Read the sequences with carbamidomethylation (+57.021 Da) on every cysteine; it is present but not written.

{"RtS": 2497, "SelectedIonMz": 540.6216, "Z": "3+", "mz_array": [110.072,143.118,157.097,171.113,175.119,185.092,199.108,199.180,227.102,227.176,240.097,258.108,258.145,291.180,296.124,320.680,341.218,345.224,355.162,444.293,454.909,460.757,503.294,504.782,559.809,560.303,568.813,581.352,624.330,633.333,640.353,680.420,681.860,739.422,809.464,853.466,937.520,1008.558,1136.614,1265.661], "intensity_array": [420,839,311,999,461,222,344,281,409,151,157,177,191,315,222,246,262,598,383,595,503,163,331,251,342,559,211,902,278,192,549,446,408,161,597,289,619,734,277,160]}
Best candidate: VASPEQAQEVHVAVR 0.99
PTMs: none; Molecular formula: C69H114N22O23; Mass error: +0.2 ppm; Share of listed intensity explained: 83%; Backbone bonds with an ion: 12 of 14; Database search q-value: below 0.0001; Protein: Triosephosphate isomerase, chloroplastic (A0A3Q7EU87); Observed mass: 1618.843 Da; Residues the ladder does not order: V1-A2, A13-V14
Peak identities: y1 (175.12); y3 (345.22); y4 (444.29); y5 (581.35); y5++ (291.18); y6 (680.42); y7 (809.46); y8 (937.52); y9 (1008.56); y9++ (504.78); y10 (1136.61); y10++ (568.81); y11 (1265.66); y11++ (633.33); y12++ (681.86); y12+++ (454.91); b2 (171.11); b3 (258.15); y10-H2O++ (559.81); y10-NH3++ (560.30); y11-H2O++ (624.33); a2 (143.12); int(SP-CO) (157.10); int(SP) (185.09); int(PE-CO) (199.11); int(PE) (227.10); int(EQ-H2O) (240.10); int(EQ) (258.11); int(PEQ) (355.16); immonium H (110.07)

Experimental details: Material from Solanum lycopersicum was analysed. Conditions of this sample: strain: Micro-Tom; material: stamens from 10 mm floral buds. The digestion used trypsin. The data come from Q Exactive.